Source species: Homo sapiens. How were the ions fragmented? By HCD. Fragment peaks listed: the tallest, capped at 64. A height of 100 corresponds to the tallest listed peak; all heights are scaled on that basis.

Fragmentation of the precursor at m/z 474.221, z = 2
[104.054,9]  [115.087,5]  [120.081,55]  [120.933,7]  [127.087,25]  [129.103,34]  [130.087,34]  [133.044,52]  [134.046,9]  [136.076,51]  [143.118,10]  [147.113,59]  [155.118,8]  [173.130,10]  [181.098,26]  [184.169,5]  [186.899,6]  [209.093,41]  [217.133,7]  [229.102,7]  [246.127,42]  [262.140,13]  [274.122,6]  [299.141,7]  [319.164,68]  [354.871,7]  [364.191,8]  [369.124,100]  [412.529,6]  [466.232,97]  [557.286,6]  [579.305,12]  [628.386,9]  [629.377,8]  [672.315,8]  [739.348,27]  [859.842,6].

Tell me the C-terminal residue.
Residue: lysine (K).

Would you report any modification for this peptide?
Yes: cyclisation to pyroglutamate on the N-terminus and carbamidomethylation on C3.

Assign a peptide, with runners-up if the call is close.
1) (pyro)-QPC(cam)IFGDK (0.99)

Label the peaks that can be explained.
Imm-F 120.081, y1-18 129.103, y1-17 130.087, Imm-C(cam) 133.044, Imm-C(cam) M+1 134.046, y1 147.113, a2 181.098, b2 209.093, internal C(cam)I-28 246.127, y2 262.140, internal C(cam)I 274.122, y3 319.164, b3 369.124, y4 466.232, y6 739.348

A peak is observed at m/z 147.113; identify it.
m/z 147.113 is assigned as y1, that is, the last residue (K), charge 1+.

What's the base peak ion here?
The peak at m/z 369.124 comes from b3, that is, the first 3 residues (QPC), charge 1+.

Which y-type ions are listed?
y1, y2, y3, y4 and y6.

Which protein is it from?
AP-3 complex subunit beta-1 (AP3B1, O00203), residues 891 to 898.